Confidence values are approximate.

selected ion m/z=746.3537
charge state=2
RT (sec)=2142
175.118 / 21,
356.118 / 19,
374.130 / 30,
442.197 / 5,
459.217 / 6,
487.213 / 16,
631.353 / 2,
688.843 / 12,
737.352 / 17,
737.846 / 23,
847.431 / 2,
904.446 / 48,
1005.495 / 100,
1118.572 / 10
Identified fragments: {"y1 +R": 175.12, "y5": 631.35, "y7 +SE": 847.43, "y8 +G": 904.45, "y9 +T": 1005.50, "y10 +I": 1118.57, "y13^2+ +GSN": 688.84, "b4": 374.13, "b5 +I": 487.21, "b4-H2O": 356.12, "a5": 459.22, "p-H2O^2+": 737.35, "p-NH3^2+": 737.85}
Best match: DGSNITGSEQEAKR
Estimated confidence: near certain
Modifications: none
Formula: C58H98N20O26
Calculated mass: 1490.6961 Da
Precursor error: -2.2 ppm
Matched intensity: 98%
Backbone bonds with an ion: 7 of 13
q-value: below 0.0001
Protein's organism: Pseudomonas putida
Order not shown by the fragments: G2-N4, S8-E9, Q10-K13

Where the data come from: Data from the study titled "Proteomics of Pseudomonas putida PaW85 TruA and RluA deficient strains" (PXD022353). Biological source: Pseudomonas putida KT2440. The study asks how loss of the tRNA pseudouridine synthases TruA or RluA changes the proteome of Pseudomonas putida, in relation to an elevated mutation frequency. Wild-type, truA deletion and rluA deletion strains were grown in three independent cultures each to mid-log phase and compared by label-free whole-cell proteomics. Recorded for this sample: strain: PaW85 (KT2440 isogenic); material: whole cells; genotype: rluA deletion; medium: M9 glucose + casamino acids; time: mid-log phase. Proteins were subjected to digestion with trypsin. Instrument used: LTQ Orbitrap XL.